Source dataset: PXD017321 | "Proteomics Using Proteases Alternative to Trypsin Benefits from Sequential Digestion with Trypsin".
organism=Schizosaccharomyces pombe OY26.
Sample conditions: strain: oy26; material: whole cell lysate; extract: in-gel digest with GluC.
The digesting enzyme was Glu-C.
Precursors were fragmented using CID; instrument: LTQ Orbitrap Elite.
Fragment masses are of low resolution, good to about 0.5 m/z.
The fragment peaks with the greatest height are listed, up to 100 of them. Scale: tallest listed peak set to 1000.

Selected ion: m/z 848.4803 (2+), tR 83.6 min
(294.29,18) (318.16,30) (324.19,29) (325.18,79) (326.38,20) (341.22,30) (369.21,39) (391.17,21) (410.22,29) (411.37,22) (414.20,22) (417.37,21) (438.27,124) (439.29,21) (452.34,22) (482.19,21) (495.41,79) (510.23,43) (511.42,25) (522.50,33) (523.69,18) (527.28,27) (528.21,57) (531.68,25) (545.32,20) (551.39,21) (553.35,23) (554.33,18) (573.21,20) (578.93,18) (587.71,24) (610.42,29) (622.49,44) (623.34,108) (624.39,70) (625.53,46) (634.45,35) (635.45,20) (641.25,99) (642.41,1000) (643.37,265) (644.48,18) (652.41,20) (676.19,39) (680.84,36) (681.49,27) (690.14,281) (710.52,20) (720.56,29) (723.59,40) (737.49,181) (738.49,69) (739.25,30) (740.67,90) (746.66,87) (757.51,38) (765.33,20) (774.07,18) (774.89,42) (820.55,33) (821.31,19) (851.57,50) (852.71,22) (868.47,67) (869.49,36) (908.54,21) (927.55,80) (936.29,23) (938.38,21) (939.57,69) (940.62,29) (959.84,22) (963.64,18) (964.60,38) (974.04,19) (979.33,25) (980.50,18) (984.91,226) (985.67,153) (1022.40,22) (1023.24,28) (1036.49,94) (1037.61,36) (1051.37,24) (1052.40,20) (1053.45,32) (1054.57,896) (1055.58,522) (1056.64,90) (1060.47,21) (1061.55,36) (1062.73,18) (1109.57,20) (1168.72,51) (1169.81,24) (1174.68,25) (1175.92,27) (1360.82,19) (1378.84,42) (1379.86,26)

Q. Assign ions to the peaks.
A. 417.37: y4+ | 545.32: y5+ +K | 642.41: y6+ +P | 757.51: y7+ +D | 927.55: y9+ +VA | 1055.58: y10+ +K | 1168.72: y11+ +I | 740.67: y14++ +TPL | 641.25: b6+ | 868.47: b8+ +KV | 939.57: b9+ +A | 1054.57: b10+ +D | 746.66: b14++ | 527.28: y5-H2O+ | 510.23: b5-H2O+ | 623.34: b6-H2O+ | 851.57: b8-NH3+ | 1036.49: b10-H2O+ | 737.49: b14-H2O++ | 690.14: y13++ or b13++ | 643.37: y6+ M+1 | 852.71: b8-NH3+ M+1 | 869.49: b8+ M+1 | 940.62: b9+ M+1 | 1056.64: y10+ M+1 | 1169.81: y11+ M+1

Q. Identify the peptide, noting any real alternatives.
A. SETPLIKVADPKVLGE
ID confidence: 0.99

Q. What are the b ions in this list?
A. b6, b8, b9, b10 and b14.